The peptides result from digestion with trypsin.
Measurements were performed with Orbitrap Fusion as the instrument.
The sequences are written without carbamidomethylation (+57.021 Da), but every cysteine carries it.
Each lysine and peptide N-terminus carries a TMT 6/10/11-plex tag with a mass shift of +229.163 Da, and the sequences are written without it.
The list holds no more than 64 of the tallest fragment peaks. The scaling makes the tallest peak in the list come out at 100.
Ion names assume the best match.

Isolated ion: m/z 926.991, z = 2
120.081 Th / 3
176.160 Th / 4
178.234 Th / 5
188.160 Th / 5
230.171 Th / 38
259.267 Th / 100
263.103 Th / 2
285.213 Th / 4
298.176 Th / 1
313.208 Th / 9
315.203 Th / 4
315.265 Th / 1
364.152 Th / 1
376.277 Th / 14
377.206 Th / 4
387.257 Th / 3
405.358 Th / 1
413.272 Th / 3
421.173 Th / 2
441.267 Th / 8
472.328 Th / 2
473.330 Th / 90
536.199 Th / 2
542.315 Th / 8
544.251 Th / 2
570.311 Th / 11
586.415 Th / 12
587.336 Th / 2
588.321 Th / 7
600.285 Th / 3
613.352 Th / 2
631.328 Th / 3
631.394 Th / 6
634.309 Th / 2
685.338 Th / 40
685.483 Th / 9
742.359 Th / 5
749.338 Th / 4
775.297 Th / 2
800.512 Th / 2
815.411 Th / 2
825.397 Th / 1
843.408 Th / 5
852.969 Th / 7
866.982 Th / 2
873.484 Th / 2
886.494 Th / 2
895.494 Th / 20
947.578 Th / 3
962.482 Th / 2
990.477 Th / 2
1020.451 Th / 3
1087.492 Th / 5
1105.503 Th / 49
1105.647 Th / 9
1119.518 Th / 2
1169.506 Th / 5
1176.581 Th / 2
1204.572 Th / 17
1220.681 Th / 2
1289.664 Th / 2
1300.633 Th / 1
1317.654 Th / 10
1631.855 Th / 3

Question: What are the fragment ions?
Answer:
473.330	y2
230.171	intact tag
376.277	y1
586.415	y3
570.311	b3-CH4SO
1105.647	y8
685.483	y4
441.267	b2-CH4SO
377.206	b1
120.081	F immonium
947.578	y6
421.173	int GTFD
800.512	y5
634.309	b3
364.152	int TFD

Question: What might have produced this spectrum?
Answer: M(+15.99)QENGTFDVLPK
Posterior probability: 0.90